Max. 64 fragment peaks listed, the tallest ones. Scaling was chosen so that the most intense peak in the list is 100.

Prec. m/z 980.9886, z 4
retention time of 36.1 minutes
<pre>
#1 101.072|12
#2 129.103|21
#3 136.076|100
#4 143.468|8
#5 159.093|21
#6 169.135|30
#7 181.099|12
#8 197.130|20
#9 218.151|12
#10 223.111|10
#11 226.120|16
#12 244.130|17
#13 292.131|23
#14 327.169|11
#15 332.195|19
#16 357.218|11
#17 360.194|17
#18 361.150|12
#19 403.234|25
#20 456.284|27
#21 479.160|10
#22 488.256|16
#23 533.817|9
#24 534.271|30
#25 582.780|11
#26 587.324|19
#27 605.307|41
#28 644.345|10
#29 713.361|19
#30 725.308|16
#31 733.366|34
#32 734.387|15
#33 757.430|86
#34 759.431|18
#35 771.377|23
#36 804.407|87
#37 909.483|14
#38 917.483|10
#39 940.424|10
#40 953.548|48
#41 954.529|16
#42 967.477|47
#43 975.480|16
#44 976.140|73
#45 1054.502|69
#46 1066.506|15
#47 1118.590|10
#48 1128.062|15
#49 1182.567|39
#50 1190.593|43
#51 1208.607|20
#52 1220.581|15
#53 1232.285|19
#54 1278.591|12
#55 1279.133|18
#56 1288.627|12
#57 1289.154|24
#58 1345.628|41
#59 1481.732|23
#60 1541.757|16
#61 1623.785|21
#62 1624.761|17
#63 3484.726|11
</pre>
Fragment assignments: 218.151: y2+ +AK; 332.195: y3+ +N; 403.234: y4+ +A; 534.271: y5+ +M; 605.307: y6+ +A; 733.366: y7+ +Q; 804.407: y8+ +A; 967.477: y9+ +Y; 1054.502: y10+ +S; 1182.567: y11+ +Q; 1345.628: y12+ +Y; 1541.757: y14+ +PV; 771.377: y14++; 1220.581: y22++; 244.130: b2+ +DK; 357.218: b3+ +I; 456.284: b4+ +V; 587.324: b5+ +M; 644.345: b6+ +G; 757.430: b7+ +L; 953.548: b9+ +PV; 1481.732: b13+; 1190.593: b21++; 129.103: y1-H2O+; 582.780: y11-H2O++; 226.120: b2-H2O+; 169.135: int. PV-CO; 197.130: int. PV; 292.131: int. YQ; 327.169: int. PTQ; 360.194: int. PVY; 488.256: int. QPVY; 101.072: immonium Q; 136.076: immonium Y; 159.093: immonium W
Candidate: DKIVMGLPVYSYDWGSNKPTQPVYQSYAQAMANAK
Certainty: 0.99
Alternative assignments: -
Modified residues: none; Formula: C177H266N44O53S2; Calculated monoisotopic mass: 3919.8913 Da; Precursor mass error: +8.7 ppm; Bond coverage: 20 of 34; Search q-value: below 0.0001; From protein: Glycoside hydrolase superfamily (DEACI_0510, A0A8S0XAI4); Organism: Acididesulfobacillus acetoxydans; Precursor neutral mass: 3919.925 Da

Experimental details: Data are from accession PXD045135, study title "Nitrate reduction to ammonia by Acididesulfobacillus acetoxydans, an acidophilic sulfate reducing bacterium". Sample from Acididesulfobacillus acetoxydans. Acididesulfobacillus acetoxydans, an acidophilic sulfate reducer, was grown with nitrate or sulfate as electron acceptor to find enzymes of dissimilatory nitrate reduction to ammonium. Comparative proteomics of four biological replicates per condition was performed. Sample conditions: strain: DSM 29876; material: cells; medium: anoxic basal medium with glycerol and yeast extract; time: mid-exponential phase; treatment: nitrate as electron acceptor (20 mM nitrate). Enzyme used for proteolysis: trypsin. Instrument used: Orbitrap Exploris 480. Fragmentation used: HCD.